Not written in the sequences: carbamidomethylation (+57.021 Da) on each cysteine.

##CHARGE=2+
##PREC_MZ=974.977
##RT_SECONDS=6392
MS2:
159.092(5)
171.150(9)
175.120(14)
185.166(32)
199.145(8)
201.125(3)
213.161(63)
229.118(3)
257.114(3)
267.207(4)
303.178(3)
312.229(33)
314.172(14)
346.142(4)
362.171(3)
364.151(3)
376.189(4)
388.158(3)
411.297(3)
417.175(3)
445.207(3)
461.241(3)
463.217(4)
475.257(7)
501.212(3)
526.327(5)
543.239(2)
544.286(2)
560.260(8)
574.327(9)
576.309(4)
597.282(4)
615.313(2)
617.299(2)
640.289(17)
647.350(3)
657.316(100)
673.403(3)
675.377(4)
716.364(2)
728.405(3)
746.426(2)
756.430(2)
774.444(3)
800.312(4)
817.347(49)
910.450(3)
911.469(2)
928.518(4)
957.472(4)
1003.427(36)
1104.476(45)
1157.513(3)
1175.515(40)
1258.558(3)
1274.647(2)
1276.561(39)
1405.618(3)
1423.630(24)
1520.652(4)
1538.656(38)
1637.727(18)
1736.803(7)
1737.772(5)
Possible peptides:
1. LVVVDFTATWCPPCQR (0.99)
Modifications: only the fixed ones
Chemical formula: C87H133N23O24S2
Calculated monoisotopic mass: 1947.9335 Da
Share of listed intensity explained: 87%
Backbone bonds with an ion: 13 of 15
Protein: Thioredoxin (732882, Q1HQB0)
Protein's organism: Bombyx mori
Order not fixed by the main ion series: L1-V2, P13-C14
Labelled peaks: Imm-W (159.092) | internal VV-CO (171.150) | y1 (175.120) | a2 (185.166) | internal VV (199.145) | b2 (213.161) | y2 (303.178) | b3 (312.229) | internal VVD (314.172) | internal DFT-H2O (346.142) | internal VDF (362.171) | internal DFT (364.151) | b4 (411.297) | internal VVDF (461.241) | internal VDFT (463.217) | b5 (526.327) | y4-NH3 (543.239) | y4 (560.260) | y5-NH3 (640.289) | y5 (657.316) | b7-H2O (756.430) | b7 (774.444) | y6 (817.347) | b9-H2O (928.518) | y7 (1003.427) | y8 (1104.476) | y9-H2O (1157.513) | y9 (1175.515) | y10-H2O (1258.558) | y10 (1276.561) | y11-H2O (1405.618) | y11 (1423.630) | y12-H2O (1520.652) | y12 (1538.656) | y13 (1637.727) | y14 (1736.803)

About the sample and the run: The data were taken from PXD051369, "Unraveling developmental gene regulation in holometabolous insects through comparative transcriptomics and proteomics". This sample is of Bombyx mori origin. Experimental condition: material: whole animal; time: pupa, day 3 post-pupation; stage: pupa. The protein sample was treated with trypsin for digestion. Mass spectrometer: Orbitrap Exploris 480. Fragmentation method: HCD.